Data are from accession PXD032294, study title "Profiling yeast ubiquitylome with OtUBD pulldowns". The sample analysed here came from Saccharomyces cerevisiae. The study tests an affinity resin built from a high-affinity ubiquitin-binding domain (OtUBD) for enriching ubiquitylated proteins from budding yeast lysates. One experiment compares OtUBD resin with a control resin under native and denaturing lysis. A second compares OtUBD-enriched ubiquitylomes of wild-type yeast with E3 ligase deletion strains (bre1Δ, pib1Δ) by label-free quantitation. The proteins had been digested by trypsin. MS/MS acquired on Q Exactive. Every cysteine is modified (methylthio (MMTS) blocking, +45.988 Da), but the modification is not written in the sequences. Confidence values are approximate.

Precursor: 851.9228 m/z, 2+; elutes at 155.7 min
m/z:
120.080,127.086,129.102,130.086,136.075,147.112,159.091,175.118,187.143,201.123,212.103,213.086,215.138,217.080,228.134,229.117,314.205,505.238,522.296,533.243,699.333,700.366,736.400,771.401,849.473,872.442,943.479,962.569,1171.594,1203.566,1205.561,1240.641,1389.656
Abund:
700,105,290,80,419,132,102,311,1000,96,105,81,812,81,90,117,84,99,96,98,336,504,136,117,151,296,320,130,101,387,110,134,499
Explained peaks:
| m/z | ion |
|---|---|
| 175.118 | y1 +R |
| 522.296 | y4 +LYA |
| 736.400 | y6 +DV |
| 849.473 | y7 +I |
| 962.569 | y8 +I |
| 1240.641 | y10 +DY |
| 229.117 | b2 +LD |
| 201.123 | a2 |
| 136.075 | Y immonium |
Candidate: LDSM[Oxidation]DYIIDVLYAR
Match confidence: very high, 99%
Mods: oxidation on M4
Formula: C76H119N17O25S
Calculated monoisotopic mass: 1701.8284 Da
Share of listed intensity explained: 20%
Bonds covered: 7 of 13
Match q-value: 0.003
Protein: DNA polymerase epsilon catalytic subunit A (POL2, P21951)
Protein positions: 1665-1678
Taxon: Saccharomyces cerevisiae
Observed mass: 1701.831 Da
Residues whose order the peaks leave open: L1-D2, S3-M4, D5-Y6, D9-V10, L11-A13